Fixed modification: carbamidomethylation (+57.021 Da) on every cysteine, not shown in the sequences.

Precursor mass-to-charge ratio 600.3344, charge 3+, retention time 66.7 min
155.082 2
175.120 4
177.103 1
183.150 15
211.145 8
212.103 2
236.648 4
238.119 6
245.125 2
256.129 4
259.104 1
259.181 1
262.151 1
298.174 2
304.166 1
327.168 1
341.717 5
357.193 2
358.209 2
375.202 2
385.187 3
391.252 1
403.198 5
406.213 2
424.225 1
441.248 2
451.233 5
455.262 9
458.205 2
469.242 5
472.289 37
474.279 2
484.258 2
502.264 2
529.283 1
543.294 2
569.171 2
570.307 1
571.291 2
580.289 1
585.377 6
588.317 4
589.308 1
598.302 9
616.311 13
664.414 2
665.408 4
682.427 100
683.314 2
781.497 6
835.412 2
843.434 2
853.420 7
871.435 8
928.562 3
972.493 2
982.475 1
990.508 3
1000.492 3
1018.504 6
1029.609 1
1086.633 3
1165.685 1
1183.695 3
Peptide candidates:
  SGGGPLFPGTFVPLPLSR (prob. 99%)
PTMs: none
Elemental formula: C85H131N21O22
Calculated monoisotopic mass: 1797.9778 Da
Precursor mass error: +2.0 ppm
Intensity explained: 89%
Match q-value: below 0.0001
Protein's organism: Gibberella zeae
Observed mass: 1797.981 Da
Residues whose order the peaks leave open: S1-G4, P5-L6, P15-L16
Matched peaks:
155.082 2 int(GP)
175.120 4 y1
177.103 1 none
183.150 15 int(PL-CO)
211.145 8 int(PL)
212.103 2 int(GGP)
236.648 4 y4^2
238.119 6 int(PGT-H2O)
245.125 2 y2-NH3
256.129 4 int(PGT)
259.104 1 b4
259.181 1 none
262.151 1 y2
298.174 2 none
304.166 1 none
327.168 1 none
341.717 5 y6^2
357.193 2 none
358.209 2 y3-NH3
375.202 2 none
385.187 3 none
391.252 1 y7^2
403.198 5 int(FPGT)
406.213 2 none
424.225 1 none
441.248 2 a6
451.233 5 b6-H2O
455.262 9 y4-NH3
458.205 2 none
469.242 5 b6
472.289 37 y4
474.279 2 none
484.258 2 none
502.264 2 int(PGTFV)
529.283 1 none
543.294 2 none
569.171 2 none
570.307 1 none
571.291 2 none
580.289 1 none
585.377 6 y5
588.317 4 a7
589.308 1 none
598.302 9 b7-H2O
616.311 13 b7
664.414 2 y6-H2O
665.408 4 y6-NH3
682.427 100 y6
683.314 2 none
781.497 6 y7
835.412 2 none
843.434 2 a10
853.420 7 b10-H2O
871.435 8 b10
928.562 3 y8
972.493 2 none
982.475 1 none
990.508 3 a11
1000.492 3 b11-H2O
1018.504 6 b11
1029.609 1 y9
1086.633 3 y10
1165.685 1 y11-H2O
1183.695 3 y11

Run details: Material from Fusarium graminearum was analysed. Conditions of this sample: extract: stress granule-enriched fraction. The protein sample was treated with trypsin for digestion. The instrument in this experiment was Q Exactive.